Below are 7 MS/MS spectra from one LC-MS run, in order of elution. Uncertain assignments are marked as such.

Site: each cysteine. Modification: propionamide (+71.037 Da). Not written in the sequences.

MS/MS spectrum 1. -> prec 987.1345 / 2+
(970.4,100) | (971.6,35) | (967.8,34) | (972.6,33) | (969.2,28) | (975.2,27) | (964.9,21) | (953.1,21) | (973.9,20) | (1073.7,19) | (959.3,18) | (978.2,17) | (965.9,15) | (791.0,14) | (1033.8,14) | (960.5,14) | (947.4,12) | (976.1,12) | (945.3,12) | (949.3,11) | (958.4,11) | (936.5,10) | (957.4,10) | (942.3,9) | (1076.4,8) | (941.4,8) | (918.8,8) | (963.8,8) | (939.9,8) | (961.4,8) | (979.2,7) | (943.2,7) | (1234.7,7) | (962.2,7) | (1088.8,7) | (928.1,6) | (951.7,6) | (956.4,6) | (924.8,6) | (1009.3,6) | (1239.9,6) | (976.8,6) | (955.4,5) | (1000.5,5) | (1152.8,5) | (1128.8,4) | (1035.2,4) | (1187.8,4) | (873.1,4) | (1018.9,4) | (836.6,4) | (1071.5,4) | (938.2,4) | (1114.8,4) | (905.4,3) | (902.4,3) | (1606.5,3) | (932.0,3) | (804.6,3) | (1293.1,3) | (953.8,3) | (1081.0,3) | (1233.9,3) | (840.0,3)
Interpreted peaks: no assignments
Top candidate: not identified

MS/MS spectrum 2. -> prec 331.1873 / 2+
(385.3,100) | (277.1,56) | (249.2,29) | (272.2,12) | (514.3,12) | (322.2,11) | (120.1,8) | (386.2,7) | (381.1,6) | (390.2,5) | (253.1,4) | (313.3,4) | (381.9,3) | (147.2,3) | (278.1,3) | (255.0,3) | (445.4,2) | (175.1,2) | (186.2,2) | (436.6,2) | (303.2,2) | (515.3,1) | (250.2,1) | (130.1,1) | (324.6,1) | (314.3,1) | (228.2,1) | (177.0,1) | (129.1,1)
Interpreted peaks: no assignments
Top candidate: no reliable match

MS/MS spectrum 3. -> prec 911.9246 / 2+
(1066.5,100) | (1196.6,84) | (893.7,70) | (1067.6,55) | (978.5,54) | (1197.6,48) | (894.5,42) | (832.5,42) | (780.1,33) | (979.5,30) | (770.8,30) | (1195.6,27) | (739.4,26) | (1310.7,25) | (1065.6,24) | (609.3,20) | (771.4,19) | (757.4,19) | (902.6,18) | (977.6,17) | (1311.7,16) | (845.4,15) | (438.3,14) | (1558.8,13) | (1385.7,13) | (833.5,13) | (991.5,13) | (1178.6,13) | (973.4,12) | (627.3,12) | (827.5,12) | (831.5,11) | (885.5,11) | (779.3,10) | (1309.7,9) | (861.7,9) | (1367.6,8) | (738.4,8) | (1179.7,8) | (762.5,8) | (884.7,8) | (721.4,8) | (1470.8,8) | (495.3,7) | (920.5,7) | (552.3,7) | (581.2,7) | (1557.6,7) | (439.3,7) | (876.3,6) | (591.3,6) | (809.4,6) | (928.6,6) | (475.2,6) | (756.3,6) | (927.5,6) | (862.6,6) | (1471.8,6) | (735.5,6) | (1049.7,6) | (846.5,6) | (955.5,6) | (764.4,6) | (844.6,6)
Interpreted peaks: no assignments
Top candidate: unidentified

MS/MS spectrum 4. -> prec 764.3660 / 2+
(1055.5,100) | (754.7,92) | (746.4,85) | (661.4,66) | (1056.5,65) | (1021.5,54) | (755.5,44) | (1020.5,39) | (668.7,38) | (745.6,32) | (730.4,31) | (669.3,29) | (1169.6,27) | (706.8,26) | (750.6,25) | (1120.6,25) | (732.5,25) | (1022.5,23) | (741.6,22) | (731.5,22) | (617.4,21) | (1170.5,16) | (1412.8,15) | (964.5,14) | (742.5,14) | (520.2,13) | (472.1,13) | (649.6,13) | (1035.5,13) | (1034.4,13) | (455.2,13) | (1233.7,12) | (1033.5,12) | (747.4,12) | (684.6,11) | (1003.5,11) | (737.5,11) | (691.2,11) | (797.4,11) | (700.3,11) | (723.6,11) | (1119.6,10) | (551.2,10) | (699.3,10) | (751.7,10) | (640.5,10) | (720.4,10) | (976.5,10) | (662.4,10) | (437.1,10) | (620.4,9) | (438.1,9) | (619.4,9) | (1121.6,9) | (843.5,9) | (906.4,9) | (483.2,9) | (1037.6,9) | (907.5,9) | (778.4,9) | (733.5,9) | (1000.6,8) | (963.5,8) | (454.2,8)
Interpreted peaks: no assignments
Top candidate: unassigned

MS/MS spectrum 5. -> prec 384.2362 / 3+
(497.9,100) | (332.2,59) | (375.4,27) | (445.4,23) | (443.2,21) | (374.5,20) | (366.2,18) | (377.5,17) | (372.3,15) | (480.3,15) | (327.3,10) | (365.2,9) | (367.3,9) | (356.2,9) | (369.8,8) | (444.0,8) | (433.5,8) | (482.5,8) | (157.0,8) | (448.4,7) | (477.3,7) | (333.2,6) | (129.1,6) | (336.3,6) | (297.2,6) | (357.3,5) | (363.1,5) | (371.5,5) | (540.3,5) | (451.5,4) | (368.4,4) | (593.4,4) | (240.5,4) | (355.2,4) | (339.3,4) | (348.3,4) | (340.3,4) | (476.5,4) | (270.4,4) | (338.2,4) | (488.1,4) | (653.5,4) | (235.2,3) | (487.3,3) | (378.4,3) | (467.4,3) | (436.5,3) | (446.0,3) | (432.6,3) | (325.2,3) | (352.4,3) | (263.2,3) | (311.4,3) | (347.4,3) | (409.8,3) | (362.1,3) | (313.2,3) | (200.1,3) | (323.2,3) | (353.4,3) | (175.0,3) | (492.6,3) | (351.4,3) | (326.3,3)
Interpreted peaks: no assignments
Top candidate: no peptide assigned

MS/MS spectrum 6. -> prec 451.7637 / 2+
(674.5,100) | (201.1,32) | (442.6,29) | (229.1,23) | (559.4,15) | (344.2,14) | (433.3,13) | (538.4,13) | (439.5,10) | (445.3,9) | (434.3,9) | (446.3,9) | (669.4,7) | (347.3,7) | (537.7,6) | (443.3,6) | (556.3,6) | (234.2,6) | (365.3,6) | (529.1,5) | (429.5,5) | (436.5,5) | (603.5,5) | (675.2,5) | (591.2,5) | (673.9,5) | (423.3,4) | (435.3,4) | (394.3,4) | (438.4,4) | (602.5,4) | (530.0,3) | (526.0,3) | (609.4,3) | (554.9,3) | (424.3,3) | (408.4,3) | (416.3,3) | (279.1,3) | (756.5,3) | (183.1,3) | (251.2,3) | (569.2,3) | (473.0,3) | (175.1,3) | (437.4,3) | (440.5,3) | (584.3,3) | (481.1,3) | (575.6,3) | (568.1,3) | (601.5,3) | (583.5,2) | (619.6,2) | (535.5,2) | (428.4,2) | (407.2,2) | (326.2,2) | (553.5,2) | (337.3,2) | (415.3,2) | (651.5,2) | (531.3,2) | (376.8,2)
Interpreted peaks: [(201.1, "a2+"), (229.1, "b2+"), (234.2, "y2+"), (326.2, "b3-H2O+"), (344.2, "b3+"), (347.3, "y3+"), (442.6, "p-H2O++"), (446.3, "y4+"), (538.4, "b5-H2O+"), (556.3, "b5+"), (559.4, "y5+"), (669.4, "b6+"), (674.5, "y6+"), (756.5, "b7+")]
Top candidate: DLDIVLSK (0.98)
Residues whose order the peaks leave open: D1-L2

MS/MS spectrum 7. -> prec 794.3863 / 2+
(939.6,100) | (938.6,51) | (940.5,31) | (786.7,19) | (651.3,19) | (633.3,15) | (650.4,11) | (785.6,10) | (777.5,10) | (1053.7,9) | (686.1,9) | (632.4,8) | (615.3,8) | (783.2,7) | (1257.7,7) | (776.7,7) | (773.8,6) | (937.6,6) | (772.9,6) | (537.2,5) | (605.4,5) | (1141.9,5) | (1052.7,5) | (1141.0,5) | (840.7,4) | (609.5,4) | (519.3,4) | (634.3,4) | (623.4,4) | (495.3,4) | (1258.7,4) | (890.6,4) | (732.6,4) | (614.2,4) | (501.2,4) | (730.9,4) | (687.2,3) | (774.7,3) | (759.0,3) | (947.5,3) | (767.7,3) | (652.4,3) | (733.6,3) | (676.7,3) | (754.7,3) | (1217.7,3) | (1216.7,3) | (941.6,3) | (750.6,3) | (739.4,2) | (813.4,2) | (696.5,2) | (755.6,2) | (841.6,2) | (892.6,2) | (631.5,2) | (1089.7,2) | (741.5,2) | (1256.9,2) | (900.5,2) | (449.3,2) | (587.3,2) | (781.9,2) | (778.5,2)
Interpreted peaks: no assignments
Top candidate: no confident match

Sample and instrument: The sample analysed here came from Clostridioides difficile 630. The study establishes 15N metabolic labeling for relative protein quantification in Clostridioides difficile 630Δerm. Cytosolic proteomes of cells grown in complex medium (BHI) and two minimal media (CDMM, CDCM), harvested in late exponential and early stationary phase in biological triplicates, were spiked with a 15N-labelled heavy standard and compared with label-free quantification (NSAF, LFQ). Experimental condition: strain: 630Δerm; material: cells; extract: cytosolic protein fraction; medium: brain heart infusion (BHI) complex medium; time: late exponential phase; internal standard: 15N-labelled cells grown on 15N-CDCM. The proteins had been digested by trypsin. Fragmentation by CID; spectra measured on LTQ Orbitrap Velos. Fragment m/z values are accurate only to about 0.5.